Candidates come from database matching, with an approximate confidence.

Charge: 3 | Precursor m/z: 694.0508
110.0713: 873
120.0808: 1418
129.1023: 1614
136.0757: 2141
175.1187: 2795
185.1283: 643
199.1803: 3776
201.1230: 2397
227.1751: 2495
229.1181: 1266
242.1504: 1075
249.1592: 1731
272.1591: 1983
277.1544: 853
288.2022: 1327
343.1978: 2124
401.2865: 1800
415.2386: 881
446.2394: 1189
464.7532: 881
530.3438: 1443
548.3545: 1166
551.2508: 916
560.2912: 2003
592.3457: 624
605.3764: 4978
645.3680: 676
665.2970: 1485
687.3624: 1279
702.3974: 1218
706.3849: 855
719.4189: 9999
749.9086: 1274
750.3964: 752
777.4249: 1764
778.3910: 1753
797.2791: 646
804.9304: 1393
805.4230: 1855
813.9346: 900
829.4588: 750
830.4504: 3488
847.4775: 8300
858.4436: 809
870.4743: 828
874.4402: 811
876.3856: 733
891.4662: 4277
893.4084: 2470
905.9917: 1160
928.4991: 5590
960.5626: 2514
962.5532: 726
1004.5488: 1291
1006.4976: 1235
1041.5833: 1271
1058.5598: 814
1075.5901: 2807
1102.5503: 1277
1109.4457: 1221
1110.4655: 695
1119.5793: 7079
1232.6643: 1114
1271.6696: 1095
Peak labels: 175.1187: y_1, 288.2022: y_2, 401.2865: y_3, 548.3545: y_4, 605.3764: y_5, 719.4189: y_6, 847.4775: y_7, 960.5626: y_8, 1075.5901: y_9, 227.1751: b_2, 592.3457: b_5, 706.3849: b_6, 777.4249: b_7, 891.4662: b_8, 446.2394: b_8^2, 1004.5488: b_9, 1119.5793: b_10, 560.2912: b_10^2, 1232.6643: b_11, 702.3974: y_6-NH3, 830.4504: y_7-NH3, 1058.5598: y_9-NH3, 874.4402: b_8-NH3, 1102.5503: b_10-NH3, 199.1803: a_2, 201.1230: internal-LD-CO, 229.1181: internal-LD, 242.1504: internal-IQ, 110.0713: imm. H, 120.0808: imm. F
Peptide call: ILLDHNANIDIQNGFLLR with an M+1 precursor
Reliability: high, 90%
Alternative assignments: none close
Chemical formula: C93H151N27O27; Residues the ladder does not order: L3-H5
Likely also present: SAIAIQGGLTELPWDGGLKR (3+), giving 272.1591: b_3, 343.1978: b_4, 530.3438: y_5, 645.3680: y_6, 928.4991: y_8, 1041.5833: y_9, 1271.6696: y_11

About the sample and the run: Origin (species): Homo sapiens. For digestion, trypsin was used. For these spectra the fragmentation method was HCD.